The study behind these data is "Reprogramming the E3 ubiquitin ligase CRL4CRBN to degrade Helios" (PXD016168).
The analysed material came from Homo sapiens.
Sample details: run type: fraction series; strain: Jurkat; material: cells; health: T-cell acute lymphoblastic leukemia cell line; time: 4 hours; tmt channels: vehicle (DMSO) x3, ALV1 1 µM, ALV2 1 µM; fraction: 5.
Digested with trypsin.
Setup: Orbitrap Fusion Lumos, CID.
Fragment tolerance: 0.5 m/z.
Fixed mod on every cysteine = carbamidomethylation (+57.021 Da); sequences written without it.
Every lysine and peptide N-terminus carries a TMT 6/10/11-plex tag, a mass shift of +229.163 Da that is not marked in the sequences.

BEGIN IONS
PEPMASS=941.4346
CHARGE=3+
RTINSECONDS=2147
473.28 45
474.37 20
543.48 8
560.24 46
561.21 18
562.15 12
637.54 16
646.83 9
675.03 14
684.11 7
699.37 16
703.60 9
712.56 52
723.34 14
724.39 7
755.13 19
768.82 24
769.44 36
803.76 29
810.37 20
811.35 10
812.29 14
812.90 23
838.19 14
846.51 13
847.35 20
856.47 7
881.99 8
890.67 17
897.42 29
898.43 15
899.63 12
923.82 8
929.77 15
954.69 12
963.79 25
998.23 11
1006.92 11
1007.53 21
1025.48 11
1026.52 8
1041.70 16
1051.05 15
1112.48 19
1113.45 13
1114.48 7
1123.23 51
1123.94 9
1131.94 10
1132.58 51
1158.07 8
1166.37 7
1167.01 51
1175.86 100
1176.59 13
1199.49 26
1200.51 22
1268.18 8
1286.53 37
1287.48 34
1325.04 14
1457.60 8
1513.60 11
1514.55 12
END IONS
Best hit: SNMHFTSSSTGGLSSSQSSYSPSNR
Match confidence: 0.99
Modifications: only the fixed ones | Formula: C112[13C]4H181N34[15N]O45S | Monoisotopic mass: 2821.2776 Da | Share of listed intensity explained: 56% | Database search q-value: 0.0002 | From protein: E3 ubiquitin-protein ligase KCMF1 (KCMF1, Q9P0J7) | Precursor neutral mass: 2821.282 Da
Ion assignments: y4 = 473.28; y5 = 560.24; y6 = 723.34; y7 = 810.37; y8 = 897.42; y9 = 1025.48; y10 = 1112.48; y11 = 1199.49; y12 = 1286.53; y15 = 1513.60; b4 = 699.37; b5 = 846.51; b11++ = 684.11; b12++ = 712.56; b13++ = 768.82; b14++ = 812.29; b18++ = 1006.92; b20++ = 1131.94; b21++ = 1175.86; b24++ = 1325.04; b19-H2O++ = 1041.70; b20-H2O++ = 1123.23; b21-H2O++ = 1166.37; y6 13C = 724.39; y7 13C = 811.35; y8 13C = 898.43; y9 13C = 1026.52; y10 13C = 1113.45; y11 13C = 1200.51; y12 13C = 1287.48; y15 13C = 1514.55